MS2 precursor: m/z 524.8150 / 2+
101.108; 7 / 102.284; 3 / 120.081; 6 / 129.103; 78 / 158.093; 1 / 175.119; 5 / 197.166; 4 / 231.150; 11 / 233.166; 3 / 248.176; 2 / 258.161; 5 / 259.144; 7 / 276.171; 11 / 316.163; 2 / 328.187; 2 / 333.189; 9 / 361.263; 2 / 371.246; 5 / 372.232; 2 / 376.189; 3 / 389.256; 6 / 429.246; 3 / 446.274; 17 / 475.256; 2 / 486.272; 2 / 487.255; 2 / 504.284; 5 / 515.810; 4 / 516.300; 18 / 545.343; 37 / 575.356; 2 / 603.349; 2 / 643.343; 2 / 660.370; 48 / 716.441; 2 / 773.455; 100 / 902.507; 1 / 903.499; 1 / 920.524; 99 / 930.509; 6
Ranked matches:
- KFLDVLGTR - 99%
PTMs: none | Formula: C48H81N13O13 | Precursor error: +7.4 ppm | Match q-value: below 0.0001 | Neutral mass: 1047.615 Da
Labelled peaks: y1+ (175.12) | y3+ (333.19) | y4+ (446.27) | y5+ (545.34) | y6+ (660.37) | y8+ (920.52) | b2+ (276.17) | b3+ (389.26) | b4+ (504.28) | b5+ (603.35) | b6+ (716.44) | b7+ (773.46) | y1-NH3+ (158.09) | y3-NH3+ (316.16) | y4-NH3+ (429.25) | y6-NH3+ (643.34) | y8-H2O+ (902.51) | y8-NH3+ (903.50) | b2-H2O+ (258.16) | b2-NH3+ (259.14) | b3-H2O+ (371.25) | b3-NH3+ (372.23) | b4-H2O+ (486.27) | b4-NH3+ (487.26) | a1+ (101.11) | a2+ (248.18) | a3+ (361.26) | a5+ (575.36) | prec-H2O++ (515.81) | prec-NH3++ (516.30) | internal LDV (328.19) | internal FLD (376.19) | internal FLDV (475.26) | imm(F) (120.08)

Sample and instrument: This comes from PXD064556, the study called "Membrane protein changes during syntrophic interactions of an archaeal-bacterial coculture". Species listed for the study: Nitratidesulfovibrio vulgaris str. Hildenborough and Methanococcus maripaludis S2. Experimental condition: material: whole cells; medium: CCMA medium, anaerobic, 37 °C; time: stationary phase. For digestion, trypsin was used. Precursors were fragmented using HCD; instrument: Orbitrap Exploris 480.